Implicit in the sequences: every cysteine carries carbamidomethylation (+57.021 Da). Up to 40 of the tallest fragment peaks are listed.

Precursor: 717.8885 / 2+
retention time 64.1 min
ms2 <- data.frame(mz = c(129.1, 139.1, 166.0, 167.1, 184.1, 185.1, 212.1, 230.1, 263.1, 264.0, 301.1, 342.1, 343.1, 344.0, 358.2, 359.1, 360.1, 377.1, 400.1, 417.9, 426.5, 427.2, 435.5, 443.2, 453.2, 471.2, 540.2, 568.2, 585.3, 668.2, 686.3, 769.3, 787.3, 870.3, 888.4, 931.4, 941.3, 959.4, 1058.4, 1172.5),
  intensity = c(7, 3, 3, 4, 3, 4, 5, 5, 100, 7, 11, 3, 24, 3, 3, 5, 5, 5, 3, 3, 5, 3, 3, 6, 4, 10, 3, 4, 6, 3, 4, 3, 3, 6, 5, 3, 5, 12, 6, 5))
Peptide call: KTGAINTTTAVNPF (prob. 0.99)
Elemental formula: C63H103N17O21
Theoretical neutral mass: 1433.7514 Da
Precursor mass error: +7.7 ppm
Backbone bonds with an ion: 11 of 13
Specificity: one end was not made by the enzyme
Order taken from the database: K1-T2, G3-A4
Fragment matches: 166.0: y1; 212.1: b2-H2O; 230.1: b2; 263.1: y2; 358.2: b4; 359.1: y3-H2O; 360.1: y3-NH3; 377.1: y3; 443.2: a5; 453.2: b5-H2O; 471.2: b5; 568.2: b6-NH3; 585.3: b6; 668.2: b7-H2O; 686.3: b7; 769.3: b8-H2O; 787.3: b8; 870.3: b9-H2O; 888.4: b9; 931.4: a10; 941.3: b10-H2O; 959.4: b10; 1058.4: b11; 1172.5: b12

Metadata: The study's record names Vibrio cholerae O1 biovar El Tor str. N16961 and Vibrio phage ICP1_2006_E. Recorded for this sample: strain: ICP1_2006_Dha_E deltaCRISPR deltacas2-3; material: purified ICP1 virions; genotype: PLE-negative host; treatment: infection with ICP1_2006_Dha_E deltaCRISPR deltacas2-3 at MOI 2.5. Proteins were proteolysed with trypsin. Instrument = Orbitrap Fusion Lumos; fragmentation = HCD. Fragments were measured at unit resolution, so match them within 0.5 m/z.